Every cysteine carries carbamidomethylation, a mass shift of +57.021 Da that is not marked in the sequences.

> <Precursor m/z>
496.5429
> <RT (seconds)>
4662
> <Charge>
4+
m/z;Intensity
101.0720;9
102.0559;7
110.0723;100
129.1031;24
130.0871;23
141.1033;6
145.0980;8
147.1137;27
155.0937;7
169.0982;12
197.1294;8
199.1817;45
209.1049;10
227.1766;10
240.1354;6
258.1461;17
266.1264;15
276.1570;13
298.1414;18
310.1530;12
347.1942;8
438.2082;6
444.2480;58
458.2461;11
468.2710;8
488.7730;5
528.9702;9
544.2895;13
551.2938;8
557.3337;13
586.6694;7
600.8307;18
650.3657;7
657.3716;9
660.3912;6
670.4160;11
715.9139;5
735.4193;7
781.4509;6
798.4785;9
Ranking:
- ILTAHQLALSHQLLPAEK (prob. 0.99)
Modifications: none | Calculated monoisotopic mass: 1982.1313 Da | Backbone bonds with an ion: 11 of 17 | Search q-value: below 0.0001 | Organism: Candida albicans | Order taken from the database: T3-A4, H5-Q6, L7-S10
Fragment matches: 110.07 [H immonium]; 444.25 [y4]; 199.18 [a2]; 147.11 [y1]; 129.10 [y1-H2O]; 130.09 [y1-NH3]; 298.14 [internal-PAE]; 258.15 [y2-H2O]; 266.13 [internal-HQ]; 557.33 [y5]; 276.16 [y2]; 310.15 [internal-TAH]; 169.10 [internal-PA]; 670.42 [y6]; 209.10 [internal-AH]; 227.18 [b2]; 798.48 [y7]; 657.37 [b12++]; 101.07 [Q immonium]; 528.97 [y14+++]; 468.27 [y8++]; 347.19 [y3]; 102.06 [E immonium]; 781.45 [y7-NH3]; 141.10 [internal-PA-CO]; 660.39 [y12++]; 715.91 [y13-NH3++]

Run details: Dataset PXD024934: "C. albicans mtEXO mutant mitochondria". Sample source (organism): Candida albicans. The sample: material: isolated mitochondria; extract: FASP trypsin digest. Proteins were cut into peptides with trypsin. Mass spectrometer: LTQ Orbitrap Elite. Fragmentation method: HCD.